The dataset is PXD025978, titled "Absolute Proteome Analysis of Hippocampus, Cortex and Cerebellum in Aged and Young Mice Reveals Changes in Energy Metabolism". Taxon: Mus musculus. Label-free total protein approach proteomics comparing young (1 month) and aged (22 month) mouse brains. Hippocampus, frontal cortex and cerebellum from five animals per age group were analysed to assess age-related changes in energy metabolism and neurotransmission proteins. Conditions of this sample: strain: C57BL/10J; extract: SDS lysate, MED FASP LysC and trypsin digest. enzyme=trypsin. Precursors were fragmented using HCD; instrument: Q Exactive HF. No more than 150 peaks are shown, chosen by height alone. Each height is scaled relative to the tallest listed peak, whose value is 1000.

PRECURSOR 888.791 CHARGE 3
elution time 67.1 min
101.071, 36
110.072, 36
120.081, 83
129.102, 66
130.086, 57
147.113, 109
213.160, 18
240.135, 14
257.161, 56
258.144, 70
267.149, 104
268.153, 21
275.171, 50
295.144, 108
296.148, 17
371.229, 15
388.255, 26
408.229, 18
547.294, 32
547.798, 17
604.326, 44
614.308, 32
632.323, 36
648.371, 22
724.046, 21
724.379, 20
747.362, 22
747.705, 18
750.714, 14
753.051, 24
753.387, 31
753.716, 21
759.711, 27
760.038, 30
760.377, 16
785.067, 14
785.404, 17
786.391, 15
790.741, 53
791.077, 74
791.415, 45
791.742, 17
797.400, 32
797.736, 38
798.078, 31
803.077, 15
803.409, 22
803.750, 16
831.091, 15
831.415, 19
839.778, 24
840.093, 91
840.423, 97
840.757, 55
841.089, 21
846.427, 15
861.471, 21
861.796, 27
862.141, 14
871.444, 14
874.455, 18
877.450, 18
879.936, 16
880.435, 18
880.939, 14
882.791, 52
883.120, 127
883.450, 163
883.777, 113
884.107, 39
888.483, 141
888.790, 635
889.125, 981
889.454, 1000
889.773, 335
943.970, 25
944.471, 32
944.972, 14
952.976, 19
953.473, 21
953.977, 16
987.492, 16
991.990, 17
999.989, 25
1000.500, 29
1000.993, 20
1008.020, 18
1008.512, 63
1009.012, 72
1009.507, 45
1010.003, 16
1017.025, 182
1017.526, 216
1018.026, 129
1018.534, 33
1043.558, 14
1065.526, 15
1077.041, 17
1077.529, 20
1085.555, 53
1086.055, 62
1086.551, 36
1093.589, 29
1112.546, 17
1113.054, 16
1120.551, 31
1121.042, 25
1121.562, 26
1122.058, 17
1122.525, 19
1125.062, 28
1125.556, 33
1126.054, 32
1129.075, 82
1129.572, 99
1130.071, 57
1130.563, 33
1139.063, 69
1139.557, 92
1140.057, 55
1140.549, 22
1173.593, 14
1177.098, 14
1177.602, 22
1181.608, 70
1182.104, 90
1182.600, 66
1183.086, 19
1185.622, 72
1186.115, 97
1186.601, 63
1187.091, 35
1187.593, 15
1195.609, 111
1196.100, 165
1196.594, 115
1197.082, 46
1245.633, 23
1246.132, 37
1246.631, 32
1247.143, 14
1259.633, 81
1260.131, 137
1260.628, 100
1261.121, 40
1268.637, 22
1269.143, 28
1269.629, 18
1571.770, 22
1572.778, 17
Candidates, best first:
1) FFLSHPSYRHLADRMGTPYLQK - firm, 99%
Modifications: none | Explained intensity: 72% | Bond coverage: 9 of 21 | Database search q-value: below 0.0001 | From protein: Dynamin-1 (Dnm1, P39053) | Protein positions: 258-279 | Measured neutral mass: 2663.351 Da
Ions assigned:
mz,ion
147.113,y1+
275.171,y2+
388.255,y3+
648.371,y5+
1093.589,y9+
547.294,y9++
1017.025,y17++
1085.555,y18++
1129.075,y19++
753.051,y19+++
1185.622,y20++
790.741,y20+++
295.144,b2+
408.229,b3+
632.323,b5+
1571.770,b13+
786.391,b13++
1139.063,b19++
1195.609,b20++
1259.633,b21++
129.102,y1-H2O+
130.086,y1-NH3+
257.161,y2-H2O+
258.144,y2-NH3+
371.229,y3-NH3+
1008.020,y17-H2O++
1008.512,y17-NH3++
1077.041,y18-NH3++
1120.551,y19-NH3++
1177.098,y20-NH3++
614.308,b5-H2O+
999.989,b17-H2O++
1186.601,b20-H2O++
267.149,a2+
604.326,a5+
882.791,precursor-H2O+++
883.120,precursor-NH3+++
888.790,precursor+++
101.071,Imm-Q
110.072,Imm-H
120.081,Imm-F
268.153,a2+ 13C
296.148,b2+ 13C
547.798,y9++ 13C
753.387,y19+++ 13C
753.716,y19+++ 13C2
791.077,y20+++ 13C
791.415,y20+++ 13C2
883.450,precursor-NH3+++ 13C
883.777,precursor-NH3+++ 13C2
884.107,precursor-NH3+++ 13C3
889.125,precursor+++ 13C
889.454,precursor+++ 13C2
1000.500,b17-H2O++ 13C
1000.993,b17-H2O++ 13C2
1009.012,y17-NH3++ 13C
1009.507,y17-NH3++ 13C2
1010.003,y17-NH3++ 13C3
1017.526,y17++ 13C
1018.026,y17++ 13C2
1018.534,y17++ 13C3
1086.055,y18++ 13C
1086.551,y18++ 13C2
1129.572,y19++ 13C
1130.071,y19++ 13C2
1130.563,y19++ 13C3
1139.557,b19++ 13C
1140.057,b19++ 13C2
1140.549,b19++ 13C3
1177.602,y20-NH3++ 13C
1186.115,y20++ 13C
1260.131,b21++ 13C
1260.628,b21++ 13C2
1261.121,b21++ 13C3
1572.778,b13+ 13C